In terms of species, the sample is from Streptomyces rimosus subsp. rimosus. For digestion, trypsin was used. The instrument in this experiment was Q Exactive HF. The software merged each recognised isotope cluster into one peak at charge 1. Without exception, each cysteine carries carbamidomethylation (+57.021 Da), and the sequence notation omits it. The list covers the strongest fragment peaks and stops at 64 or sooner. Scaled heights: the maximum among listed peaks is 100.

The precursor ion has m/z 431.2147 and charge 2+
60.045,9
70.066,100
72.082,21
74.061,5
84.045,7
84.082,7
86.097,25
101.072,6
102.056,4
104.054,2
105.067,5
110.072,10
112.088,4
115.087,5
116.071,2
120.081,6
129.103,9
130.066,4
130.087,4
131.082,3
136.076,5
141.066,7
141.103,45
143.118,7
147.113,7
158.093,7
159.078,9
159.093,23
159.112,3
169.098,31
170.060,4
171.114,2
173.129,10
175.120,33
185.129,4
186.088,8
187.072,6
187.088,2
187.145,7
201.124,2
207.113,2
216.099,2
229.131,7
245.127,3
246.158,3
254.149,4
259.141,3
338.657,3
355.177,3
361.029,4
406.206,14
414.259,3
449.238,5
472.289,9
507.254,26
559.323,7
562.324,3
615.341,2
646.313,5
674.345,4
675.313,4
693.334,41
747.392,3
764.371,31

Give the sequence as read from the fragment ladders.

Neutral mass 860.415 Da (precursor m/z 431.2147, 2+).

Starting from water plus a proton (19.018), the y series reads from the C-terminus:
y1 175.120: +156.102 = R
y? 406.206: +231.086 = a gap that could be A + C(+57.02)
y? 507.254: +101.048 = T
y? 693.334: +186.080 = W
y? 764.371: +71.037 = A
From the last y ion to the intact peptide (MH+): 97.05 = P

b series, reading in from the N-terminus, initial value a proton (1.007):
b2 169.098: +168.091 = a gap that could be A + P
b3 355.177: +186.079 = W

Reading, N- to C-terminus: PAWT[gap 231.086]R (unresolved stretches are given as masses).

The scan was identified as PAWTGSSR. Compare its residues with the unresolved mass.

231.086: GSS, 231.086 by calculation
Total: 860.414 Da calculated, 860.415 Da from the precursor.

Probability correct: 99%
Fragment matches:
imm(S)	60.045
imm(P)	70.066
imm(T)	74.061
imm(R-NH3)	112.088
TG-CO internal	131.082
TG-H2O internal	141.066
a_2	141.103
y_1-NH3	158.093
TG internal	159.078
imm(W)	159.093
b_2	169.098
y_1	175.120
y_2-NH3	245.127
y_6-NH3^2+	338.657
b_3	355.177
y_4	406.206
y_5	507.254
y_6	693.334
y_7	764.371